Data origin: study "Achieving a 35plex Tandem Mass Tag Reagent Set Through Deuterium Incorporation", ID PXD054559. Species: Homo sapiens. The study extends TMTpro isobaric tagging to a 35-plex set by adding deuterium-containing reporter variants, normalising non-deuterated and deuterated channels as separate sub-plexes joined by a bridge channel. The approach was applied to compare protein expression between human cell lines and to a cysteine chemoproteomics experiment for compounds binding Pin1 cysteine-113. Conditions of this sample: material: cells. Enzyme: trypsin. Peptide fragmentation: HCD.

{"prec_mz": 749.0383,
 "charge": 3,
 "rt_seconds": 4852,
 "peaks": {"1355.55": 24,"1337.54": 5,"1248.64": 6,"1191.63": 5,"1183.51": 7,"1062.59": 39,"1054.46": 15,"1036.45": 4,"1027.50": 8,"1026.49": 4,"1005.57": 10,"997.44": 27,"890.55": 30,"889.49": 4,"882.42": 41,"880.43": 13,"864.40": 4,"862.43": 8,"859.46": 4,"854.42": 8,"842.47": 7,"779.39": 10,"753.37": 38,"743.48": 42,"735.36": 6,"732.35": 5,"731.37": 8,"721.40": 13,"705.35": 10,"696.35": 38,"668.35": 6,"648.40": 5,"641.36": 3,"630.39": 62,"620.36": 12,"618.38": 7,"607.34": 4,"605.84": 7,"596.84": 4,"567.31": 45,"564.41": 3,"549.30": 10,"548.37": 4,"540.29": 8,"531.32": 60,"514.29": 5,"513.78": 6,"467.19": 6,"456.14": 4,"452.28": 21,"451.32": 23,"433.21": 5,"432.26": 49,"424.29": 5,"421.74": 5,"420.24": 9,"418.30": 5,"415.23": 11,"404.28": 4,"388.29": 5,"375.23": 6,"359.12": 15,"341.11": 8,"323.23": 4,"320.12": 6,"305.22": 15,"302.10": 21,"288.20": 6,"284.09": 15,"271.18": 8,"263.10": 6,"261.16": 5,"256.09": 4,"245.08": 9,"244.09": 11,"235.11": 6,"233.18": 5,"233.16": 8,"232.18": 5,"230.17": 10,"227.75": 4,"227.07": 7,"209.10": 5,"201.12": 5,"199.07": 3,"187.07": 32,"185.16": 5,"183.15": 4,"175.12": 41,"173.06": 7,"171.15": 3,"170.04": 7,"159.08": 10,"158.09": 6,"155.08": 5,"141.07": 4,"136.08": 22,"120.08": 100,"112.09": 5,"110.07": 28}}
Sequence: (+304.21)-FDEGEDGEGDFLVVGSIR (99%)
Modifications: a TMTpro tag on the N-terminus
Elemental formula: C92[13C]7H150N22[15N]2O35
Error: +2.7 ppm
Share of listed intensity explained: 73%
Species: Homo sapiens
Fragment ions: 112.09 R-NH3 immonium, 120.08 F immonium, 158.09 y1-NH3+, 159.08 int. EG-CO, 173.06 int. DG, 175.12 y1+, 187.07 int. EG, 201.12 int. SI, 227.07 int. DE-H2O, 233.16 int. FL-CO, 235.11 int. DF-CO, 244.09 int. GEG, 245.08 int. DE, 261.16 int. FL, 263.10 int. DF, 271.18 y2-NH3+, 284.09 int. DEG-H2O, 288.20 y2+, 302.10 int. DEG, 305.22 whole tag, 320.12 int. GDF, 359.12 int. GEDG, 375.23 y3+, 415.23 y4-NH3+, 424.29 a1+, 432.26 y4+, 433.21 int. GDFL, 452.28 b1+, 514.29 y5-NH3+, 531.32 y5+, 549.30 b2-H2O+, 567.31 b2+, 630.39 y6+, 668.35 a3+, 696.35 b3+, 735.36 b4-H2O+, 743.48 y7+, 753.37 b4+, 854.42 a5+, 864.40 b5-H2O+, 882.42 b5+, 890.55 y8+, 997.44 b6+, 1005.57 y9+, 1036.45 b7-H2O+, 1054.46 b7+, 1062.59 y10+, 1183.51 b8+, 1191.63 y11+, 1337.54 b10-H2O+, 1355.55 b10+